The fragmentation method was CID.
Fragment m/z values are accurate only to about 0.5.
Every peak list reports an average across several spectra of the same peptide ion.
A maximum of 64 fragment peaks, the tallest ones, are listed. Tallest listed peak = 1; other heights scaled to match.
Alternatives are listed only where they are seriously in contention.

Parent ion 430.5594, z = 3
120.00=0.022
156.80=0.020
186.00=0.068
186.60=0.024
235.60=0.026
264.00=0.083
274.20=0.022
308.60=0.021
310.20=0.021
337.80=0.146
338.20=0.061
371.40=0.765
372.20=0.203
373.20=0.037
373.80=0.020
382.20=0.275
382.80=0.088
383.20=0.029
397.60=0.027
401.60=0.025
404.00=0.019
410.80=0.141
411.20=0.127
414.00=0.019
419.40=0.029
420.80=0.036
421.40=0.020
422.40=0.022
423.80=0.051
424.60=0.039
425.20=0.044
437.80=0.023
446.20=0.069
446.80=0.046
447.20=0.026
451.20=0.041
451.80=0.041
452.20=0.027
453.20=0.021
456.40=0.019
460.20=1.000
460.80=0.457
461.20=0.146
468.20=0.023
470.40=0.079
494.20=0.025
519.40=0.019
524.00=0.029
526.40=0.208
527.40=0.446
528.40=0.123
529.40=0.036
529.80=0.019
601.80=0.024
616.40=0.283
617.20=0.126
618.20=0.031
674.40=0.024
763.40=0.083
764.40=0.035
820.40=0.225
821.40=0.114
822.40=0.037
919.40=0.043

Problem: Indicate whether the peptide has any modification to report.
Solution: No.

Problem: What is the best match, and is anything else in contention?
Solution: {"HVSEYFGVPVR": "99%"}

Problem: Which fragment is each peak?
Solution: 264.00 -> y5++, 274.20 -> y2, 337.80 -> y6++, 371.40 -> y3, 372.20 -> y3 isotope, 382.20 -> b6++, 410.80 -> b7++, 419.40 -> y7++, 460.20 -> b8++, 470.40 -> y4, 527.40 -> y5 or y9++, 616.40 -> b5, 674.40 -> y6, 763.40 -> b6, 764.40 -> b6 isotope, 820.40 -> b7, 821.40 -> b7 isotope

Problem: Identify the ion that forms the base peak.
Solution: At m/z 460.20 the ion is b8++, which denotes the first 8 residues (HVSEYFGV), charge 2+.

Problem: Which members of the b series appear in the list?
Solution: b5, b6, b7 and b8.